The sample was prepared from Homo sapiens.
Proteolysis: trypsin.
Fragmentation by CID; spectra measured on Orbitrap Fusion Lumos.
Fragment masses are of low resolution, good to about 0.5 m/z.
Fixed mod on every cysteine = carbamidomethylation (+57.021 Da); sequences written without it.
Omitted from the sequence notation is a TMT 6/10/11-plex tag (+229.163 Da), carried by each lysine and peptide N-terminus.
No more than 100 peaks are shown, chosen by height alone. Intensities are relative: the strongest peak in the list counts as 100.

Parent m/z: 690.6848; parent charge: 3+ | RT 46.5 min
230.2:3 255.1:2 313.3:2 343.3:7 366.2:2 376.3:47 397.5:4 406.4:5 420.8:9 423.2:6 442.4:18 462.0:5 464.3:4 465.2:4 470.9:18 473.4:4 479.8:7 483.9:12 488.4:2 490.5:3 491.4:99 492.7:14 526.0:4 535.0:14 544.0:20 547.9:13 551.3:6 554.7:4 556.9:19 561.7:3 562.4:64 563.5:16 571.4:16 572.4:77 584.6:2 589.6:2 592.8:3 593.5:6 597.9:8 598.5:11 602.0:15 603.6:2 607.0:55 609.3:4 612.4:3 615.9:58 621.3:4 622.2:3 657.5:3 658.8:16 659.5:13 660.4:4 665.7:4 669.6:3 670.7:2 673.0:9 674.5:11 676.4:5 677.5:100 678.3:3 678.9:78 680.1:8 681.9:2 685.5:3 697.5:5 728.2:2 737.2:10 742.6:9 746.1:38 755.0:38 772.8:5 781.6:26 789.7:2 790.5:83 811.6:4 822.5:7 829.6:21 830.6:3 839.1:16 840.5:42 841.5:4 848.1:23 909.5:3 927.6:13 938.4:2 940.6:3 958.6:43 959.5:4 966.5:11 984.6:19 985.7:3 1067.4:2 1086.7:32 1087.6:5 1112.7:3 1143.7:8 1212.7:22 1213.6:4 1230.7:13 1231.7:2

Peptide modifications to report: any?
No modification to report.

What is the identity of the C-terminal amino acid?
K, lysine.

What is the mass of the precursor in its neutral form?
2069.033 Da, the result of (m/z minus 1.00728) times 3.

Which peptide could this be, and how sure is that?
- IVENGSEQGSYDADK (99%)

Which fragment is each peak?
677.5 y4
491.4 y2
790.5 b13(2+)
572.4 b9(2+)
562.4 y3
615.9 b10(2+)
607.0 b10-H2O(2+)
376.3 y1
958.6 b7
840.5 y5
755.0 b12(2+)
746.1 b12-H2O(2+)
1086.7 b8
781.6 b13-H2O(2+)
848.1 b14(2+)
1212.7 b10-H2O
829.6 b6
544.0 b8(2+)
556.9 y8(2+)
984.6 y7
470.9 b7-H2O(2+)
442.4 b2
563.5 y3+i
571.4 b3
839.1 b14-H2O(2+)
492.7 y7(2+)
535.0 b8-H2O(2+)
659.5 y4-H2O
1230.7 b10
927.6 y6
547.9 y8-H2O(2+)
483.9 y7-H2O(2+)
966.5 y7-H2O
742.6 b5
420.8 y5(2+)
1143.7 b9
479.8 b7(2+)
343.3 b1
822.5 y5-H2O
1087.6 b8+i
697.5 b11(2+)
811.6 b6-H2O
473.4 y2-H2O
959.5 b7+i
841.5 y5+i
909.5 y6-H2O
830.6 b6+i
678.3 y4+i
985.7 y7+i
940.6 b7-H2O
1112.7 y8
685.5 b4
1231.7 b10+i

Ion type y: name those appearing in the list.
y1, y2, y3, y4, y5, y6, y7 and y8.